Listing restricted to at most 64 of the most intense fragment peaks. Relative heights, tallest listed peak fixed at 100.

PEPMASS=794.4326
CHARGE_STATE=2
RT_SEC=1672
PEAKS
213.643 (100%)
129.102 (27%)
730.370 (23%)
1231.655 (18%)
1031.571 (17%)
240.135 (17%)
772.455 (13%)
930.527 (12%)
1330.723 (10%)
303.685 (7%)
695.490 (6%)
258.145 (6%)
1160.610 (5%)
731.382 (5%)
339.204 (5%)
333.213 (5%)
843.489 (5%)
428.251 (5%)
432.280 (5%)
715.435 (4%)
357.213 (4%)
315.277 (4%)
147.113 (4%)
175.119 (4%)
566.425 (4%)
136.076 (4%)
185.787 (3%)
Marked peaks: 129.102 = y1-H2O, 147.113 = y1, 240.135 = b2-H2O, 258.145 = b2, 333.213 = y3, 339.204 = b3-H2O, 357.213 = b3, 428.251 = b4, 432.280 = y4, 715.435 = y7, 772.455 = y8, 843.489 = y9, 930.527 = y10, 1031.571 = y11, 1160.610 = y12, 1231.655 = y13, 1330.723 = y14
Rank 1: KEVAETSAGPSVVSVK
ID confidence: 98%
PTMs: none
Elemental formula: C68H118N18O25
Calculated mass: 1586.8516 Da
Precursor error: -0.6 ppm
Intensity explained: 50%
Backbone bonds with an ion: 11 of 15
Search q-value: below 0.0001
From protein: 5-aminolevulinate synthase, non-specific, mitochondrial (ALAS1, P13196)
Location: 142-157
Species: Homo sapiens
Observed mass: 1586.851 Da
Order not fixed by the main ion series: K1-E2, P10-V12, S14-V15

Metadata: Sample conditions: material: SDS-PAGE gel band of immunoprecipitate; treatment: immunoprecipitation with monoclonal antibody; extract: antibody pull-down, in-gel digest. Protease: trypsin. Fragmented using HCD.